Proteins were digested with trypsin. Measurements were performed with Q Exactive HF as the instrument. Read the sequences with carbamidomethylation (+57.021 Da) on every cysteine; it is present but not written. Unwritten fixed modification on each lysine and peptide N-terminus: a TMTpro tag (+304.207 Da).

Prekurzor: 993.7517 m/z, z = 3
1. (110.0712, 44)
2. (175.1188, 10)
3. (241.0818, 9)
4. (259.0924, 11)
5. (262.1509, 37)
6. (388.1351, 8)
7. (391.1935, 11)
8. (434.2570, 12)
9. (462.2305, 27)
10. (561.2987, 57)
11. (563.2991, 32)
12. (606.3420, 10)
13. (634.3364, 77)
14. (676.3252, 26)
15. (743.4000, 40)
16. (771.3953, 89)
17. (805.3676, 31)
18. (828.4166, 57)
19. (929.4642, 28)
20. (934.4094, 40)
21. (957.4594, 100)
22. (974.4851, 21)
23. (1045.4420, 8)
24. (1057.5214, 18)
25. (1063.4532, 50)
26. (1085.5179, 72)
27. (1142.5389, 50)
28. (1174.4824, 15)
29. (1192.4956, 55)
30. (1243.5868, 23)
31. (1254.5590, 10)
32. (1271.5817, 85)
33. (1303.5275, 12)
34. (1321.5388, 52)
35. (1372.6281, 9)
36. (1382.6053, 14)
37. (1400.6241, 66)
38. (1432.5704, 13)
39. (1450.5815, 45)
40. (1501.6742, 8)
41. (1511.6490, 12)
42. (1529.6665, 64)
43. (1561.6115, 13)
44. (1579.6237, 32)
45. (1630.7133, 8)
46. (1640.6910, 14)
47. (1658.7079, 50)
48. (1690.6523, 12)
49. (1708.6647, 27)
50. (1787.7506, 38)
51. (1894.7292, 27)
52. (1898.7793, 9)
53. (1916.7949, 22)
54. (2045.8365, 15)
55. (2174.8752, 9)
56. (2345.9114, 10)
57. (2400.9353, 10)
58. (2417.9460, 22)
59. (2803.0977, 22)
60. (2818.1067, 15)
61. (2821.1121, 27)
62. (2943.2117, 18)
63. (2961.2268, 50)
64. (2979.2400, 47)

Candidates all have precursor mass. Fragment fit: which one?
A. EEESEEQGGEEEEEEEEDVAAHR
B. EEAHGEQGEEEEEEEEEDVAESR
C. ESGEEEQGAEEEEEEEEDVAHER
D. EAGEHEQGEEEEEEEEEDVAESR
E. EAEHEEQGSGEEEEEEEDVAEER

B, that is, EEAHGEQGEEEEEEEEEDVAESR.

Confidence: 0.99
Fragment assignments:
957.4594,b6+
771.3953,b4+
1271.5817,b9+
634.3364,b3+
1085.5179,b7+
1400.6241,b10+
1529.6665,b11+
828.4166,b5+
561.2987,y5+
1192.4956,y10+
1321.5388,y11+
1063.4532,y9+
1658.7079,b12+
1142.5389,b8+
2979.2400,precursor+
1450.5815,y12+
110.0712,immonium H
934.4094,y8+
743.4000,a4+
1787.7506,b13+
262.1509,y2+
1579.6237,y13+
563.2991,b2+
805.3676,y7+
929.4642,a6+
462.2305,y4+
1894.7292,y16+
1708.6647,y14+
676.3252,y6+
1243.5868,a9+
1916.7949,b14+
1057.5214,a7+
1174.4824,y10-H2O+
2045.8365,b15+
1382.6053,b10-H2O+
1640.6910,b12-H2O+
1561.6115,y13-H2O+
1432.5704,y12-H2O+
1690.6523,y14-H2O+
1303.5275,y11-H2O+
434.2570,b1+
1511.6490,b11-H2O+
391.1935,y3+
259.0924,int EE
2345.9114,y20+
1254.5590,b9-NH3+
2400.9353,b18-H2O+
606.3420,a3+
175.1188,y1+
1372.6281,a10+
1898.7793,b14-H2O+
241.0818,int EE-H2O
2174.8752,b16+
1630.7133,a12+
1045.4420,y9-H2O+
1501.6742,a11+
388.1351,int EEE